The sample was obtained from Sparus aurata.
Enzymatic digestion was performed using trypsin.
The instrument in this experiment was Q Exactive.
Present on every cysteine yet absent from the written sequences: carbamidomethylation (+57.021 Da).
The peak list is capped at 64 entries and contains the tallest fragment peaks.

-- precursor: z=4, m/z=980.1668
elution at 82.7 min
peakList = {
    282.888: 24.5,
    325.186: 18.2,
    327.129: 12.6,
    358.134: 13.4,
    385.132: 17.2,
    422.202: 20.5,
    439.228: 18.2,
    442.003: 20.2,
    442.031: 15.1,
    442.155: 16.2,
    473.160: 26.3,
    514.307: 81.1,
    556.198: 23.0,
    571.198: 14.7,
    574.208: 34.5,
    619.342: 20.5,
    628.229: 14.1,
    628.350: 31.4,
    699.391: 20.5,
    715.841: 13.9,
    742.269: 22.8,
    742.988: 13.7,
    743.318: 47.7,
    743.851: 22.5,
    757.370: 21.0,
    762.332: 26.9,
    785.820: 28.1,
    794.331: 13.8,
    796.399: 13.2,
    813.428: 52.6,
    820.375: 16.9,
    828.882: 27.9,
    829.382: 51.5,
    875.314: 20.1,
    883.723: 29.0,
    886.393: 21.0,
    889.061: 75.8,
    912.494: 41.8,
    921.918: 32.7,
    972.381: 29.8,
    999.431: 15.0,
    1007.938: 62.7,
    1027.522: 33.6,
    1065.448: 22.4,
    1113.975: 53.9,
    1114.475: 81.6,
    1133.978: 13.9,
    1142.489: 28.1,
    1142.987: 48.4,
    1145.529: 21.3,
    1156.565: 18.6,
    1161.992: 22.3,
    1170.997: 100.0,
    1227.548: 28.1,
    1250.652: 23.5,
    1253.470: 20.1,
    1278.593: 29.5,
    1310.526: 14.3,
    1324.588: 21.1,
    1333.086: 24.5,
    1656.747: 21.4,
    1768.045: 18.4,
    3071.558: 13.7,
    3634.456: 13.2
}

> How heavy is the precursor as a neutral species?
M = (m/z − 1.00728) × 4 = 3916.638 Da.

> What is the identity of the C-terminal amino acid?
Arginine [R].

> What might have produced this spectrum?
NDQDTWDYTNPNLGGPDGDADGNGSNAEDVNANPNKR
Certainty: confident

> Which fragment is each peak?
  1171.00 y24++
  1114.48 y22++ M+1
  514.31 y4
  889.06 y27+++
  1007.94 y20++
  1113.98 y22++
  813.43 y7
  829.38 y16++ M+1
  1142.99 y23++ M+1
  912.49 y8
  574.21 b5
  1027.52 y9
  921.92 y18++
  628.35 y5
  1142.49 y23++
  1227.55 y25++
  828.88 y16++
  473.16 b4
  1333.09 y27++
  556.20 b5-H2O
  742.27 b6-H2O
  1065.45 y21++
  1161.99 y24-H2O++
  1656.75 y16
  1324.59 y27-NH3++
  886.39 y17++
  699.39 y6
  1253.47 b10
  875.31 b7
  1156.57 y10
  325.19 int. PNL
  439.23 int. NPNL
  385.13 int. PDGD
  820.38 y16-NH3++
  999.43 y20-NH3++
  571.20 int. PDGDAD
  1133.98 y23-NH3++
  742.99 y22+++
  358.13 b3
  796.40 y7-NH3
  327.13 int. GGPD